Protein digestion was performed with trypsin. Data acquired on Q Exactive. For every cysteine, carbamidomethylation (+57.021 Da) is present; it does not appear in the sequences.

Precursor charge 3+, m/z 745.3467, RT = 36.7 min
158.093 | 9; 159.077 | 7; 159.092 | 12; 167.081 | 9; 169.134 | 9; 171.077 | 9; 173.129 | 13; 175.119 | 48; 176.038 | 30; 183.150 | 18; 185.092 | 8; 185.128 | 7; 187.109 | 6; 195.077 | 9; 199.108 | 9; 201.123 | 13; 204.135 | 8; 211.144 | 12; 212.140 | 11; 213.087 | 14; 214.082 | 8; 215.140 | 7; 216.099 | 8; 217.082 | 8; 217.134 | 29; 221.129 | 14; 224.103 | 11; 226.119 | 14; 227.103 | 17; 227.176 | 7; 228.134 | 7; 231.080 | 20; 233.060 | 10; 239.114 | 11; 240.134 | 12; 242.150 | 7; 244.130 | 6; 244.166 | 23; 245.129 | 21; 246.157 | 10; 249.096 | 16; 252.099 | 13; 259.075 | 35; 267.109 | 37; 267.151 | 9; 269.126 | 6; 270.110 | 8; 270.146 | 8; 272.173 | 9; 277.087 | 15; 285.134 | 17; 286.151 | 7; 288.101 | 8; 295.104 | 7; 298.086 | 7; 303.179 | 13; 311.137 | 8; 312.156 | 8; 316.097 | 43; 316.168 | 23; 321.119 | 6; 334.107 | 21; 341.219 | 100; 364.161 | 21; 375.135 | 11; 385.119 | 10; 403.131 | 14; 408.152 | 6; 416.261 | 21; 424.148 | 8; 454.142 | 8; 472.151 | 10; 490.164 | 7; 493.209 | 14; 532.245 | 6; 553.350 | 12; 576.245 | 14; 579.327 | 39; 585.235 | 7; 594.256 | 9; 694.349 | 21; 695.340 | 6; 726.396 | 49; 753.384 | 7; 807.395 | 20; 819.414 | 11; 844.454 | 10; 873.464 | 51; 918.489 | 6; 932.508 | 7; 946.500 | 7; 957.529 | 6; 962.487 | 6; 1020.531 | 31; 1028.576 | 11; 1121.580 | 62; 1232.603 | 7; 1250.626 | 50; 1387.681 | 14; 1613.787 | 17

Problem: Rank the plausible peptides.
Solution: [Formyl]-M[Oxidation]TGSSLPEHETFFFYLQR
Probability correct: 90%

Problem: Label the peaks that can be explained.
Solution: y1 at 175.119; y2 at 303.179; y3 at 416.261; y4 at 579.327; y5 at 726.396; y6 at 873.464; y7 at 1020.531; y8 at 1121.580; y9 at 1250.626; y10 at 1387.681; y10^2 at 694.349; y12 at 1613.787; y12^2 at 807.395; b1 at 176.038; b2 at 277.087; b3 at 334.107; y1-NH3 at 158.093; y2-NH3 at 286.151; y9-H2O at 1232.603; b2-CH4SO at 213.087; b2-H2O at 259.075; b3-CH4SO at 270.110; b3-H2O at 316.097; b4-H2O at 403.131; b5-H2O at 490.164; int(TG) at 159.077; int(SL-CO) at 173.129; int(LP-CO) at 183.150; int(PE-CO) at 199.108; int(SL) at 201.123; int(LP) at 211.144; int(PE) at 227.103; int(EH-CO) at 239.114; int(LQ) at 242.150; int(EH) at 267.109; int(FY) at 311.137; int(PEH) at 364.161; int(PEHE) at 493.209; int(PEHET) at 594.256

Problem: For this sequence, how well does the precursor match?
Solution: The calculated value is m/z 745.3456, and the resulting error is +1.5 ppm.

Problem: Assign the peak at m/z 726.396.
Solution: At m/z 726.396 the ion is y5, which denotes the last 5 residues (FYLQR), charge 1+.